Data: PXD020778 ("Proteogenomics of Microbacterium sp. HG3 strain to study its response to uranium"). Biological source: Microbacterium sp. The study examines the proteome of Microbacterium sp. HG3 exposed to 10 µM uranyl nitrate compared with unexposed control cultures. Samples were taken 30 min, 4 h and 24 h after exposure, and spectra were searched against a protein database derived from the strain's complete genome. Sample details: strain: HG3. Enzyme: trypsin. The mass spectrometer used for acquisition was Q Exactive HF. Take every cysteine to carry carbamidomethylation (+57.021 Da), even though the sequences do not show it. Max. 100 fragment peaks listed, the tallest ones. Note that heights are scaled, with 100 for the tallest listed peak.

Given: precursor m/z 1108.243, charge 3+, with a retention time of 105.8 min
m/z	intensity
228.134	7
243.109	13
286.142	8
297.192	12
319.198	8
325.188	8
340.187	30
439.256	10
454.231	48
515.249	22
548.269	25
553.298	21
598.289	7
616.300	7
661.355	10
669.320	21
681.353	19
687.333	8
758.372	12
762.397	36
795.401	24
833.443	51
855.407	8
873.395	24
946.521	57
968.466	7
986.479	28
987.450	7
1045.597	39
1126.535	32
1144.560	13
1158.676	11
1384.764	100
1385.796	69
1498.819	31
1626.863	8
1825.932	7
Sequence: TGAGEVTAADISAPAGVEVQNPELVIATLNDTAK
Estimated probability: 99%
PTMs: none | Molecular formula: C142H236N38O53 | Theoretical neutral mass: 3321.6940 Da | Intensity explained: 83% | Precursor neutral mass: 3321.707 Da
Fragment annotation:
VQ internal	228.134
QN internal	243.109
GEV internal	286.142
y3	319.198
PAGV internal	325.188
PEL internal	340.187
PELV internal	439.256
NPEL internal	454.231
b6	515.249
y5	548.269
PAGVEV internal	553.298
b7-H2O	598.289
b7	616.300
y6	661.355
b8-H2O	669.320
b8	687.333
b9	758.372
y7	762.397
y8	833.443
b10	873.395
y9	946.521
b11-H2O	968.466
b11	986.479
y10	1045.597
b13-H2O	1126.535
b13	1144.560
y11	1158.676
y13	1384.764
y14	1498.819
y15	1626.863